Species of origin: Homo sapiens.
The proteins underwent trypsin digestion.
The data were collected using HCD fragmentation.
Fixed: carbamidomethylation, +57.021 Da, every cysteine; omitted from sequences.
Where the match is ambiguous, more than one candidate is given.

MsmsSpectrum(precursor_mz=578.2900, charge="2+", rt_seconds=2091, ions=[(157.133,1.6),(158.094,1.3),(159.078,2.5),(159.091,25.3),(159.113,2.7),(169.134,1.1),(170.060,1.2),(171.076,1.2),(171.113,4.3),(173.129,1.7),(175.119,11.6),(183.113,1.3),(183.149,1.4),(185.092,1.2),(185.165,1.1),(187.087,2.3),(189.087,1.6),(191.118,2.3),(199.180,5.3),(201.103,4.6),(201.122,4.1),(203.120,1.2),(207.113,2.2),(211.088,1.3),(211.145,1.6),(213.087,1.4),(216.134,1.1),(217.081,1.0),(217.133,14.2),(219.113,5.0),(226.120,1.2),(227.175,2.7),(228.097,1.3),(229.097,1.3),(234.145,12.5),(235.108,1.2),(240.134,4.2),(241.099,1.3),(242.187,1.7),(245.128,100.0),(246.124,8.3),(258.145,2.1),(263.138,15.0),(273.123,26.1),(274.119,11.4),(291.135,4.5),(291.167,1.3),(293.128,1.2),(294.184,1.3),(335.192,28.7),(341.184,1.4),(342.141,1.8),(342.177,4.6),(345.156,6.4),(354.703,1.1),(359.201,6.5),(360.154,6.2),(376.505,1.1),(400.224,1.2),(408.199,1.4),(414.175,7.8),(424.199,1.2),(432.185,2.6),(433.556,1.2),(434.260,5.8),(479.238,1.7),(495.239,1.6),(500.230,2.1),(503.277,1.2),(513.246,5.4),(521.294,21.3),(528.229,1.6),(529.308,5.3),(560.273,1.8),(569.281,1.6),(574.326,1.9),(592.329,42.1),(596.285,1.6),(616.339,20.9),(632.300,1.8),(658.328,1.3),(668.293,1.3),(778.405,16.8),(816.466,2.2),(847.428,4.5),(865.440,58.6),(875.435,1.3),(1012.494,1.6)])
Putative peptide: (ac)-TFSWASVTSK, 99%
Mass error: +4.0 ppm; Intensity explained: 56%; Protein: Ras GTPase-activating protein-binding protein 1 (G3BP1, Q13283); Protein positions: 248-257; Precursor neutral mass: 1154.565 Da
Labelled peaks:
ion	m/z
int. AS	159.078
imm W	159.091
int. TS-H2O	171.076
int. VT-CO	173.129
int. VT-H2O	183.113
int. TS	189.087
int. VT	201.122
int. FS-CO	207.113
y(2)-H2O	216.134
y(2)	234.145
int. FS	235.108
int. ASV-H2O	240.134
int. SW-CO	246.124
int. ASV	258.145
a(2)	263.138
b(2)-H2O	273.123
int. SW	274.119
b(2)	291.135
y(3)	335.192
int. SWA	345.156
b(3)-H2O	360.154
int. SWAS	432.185
y(4)	434.260
y(5)-H2O	503.277
y(5)	521.294
prec-H2O²⁺	569.281
y(6)-H2O	574.326
y(6)	592.329
y(7)	778.405
y(8)-H2O	847.428
y(8)	865.440
y(9)	1012.494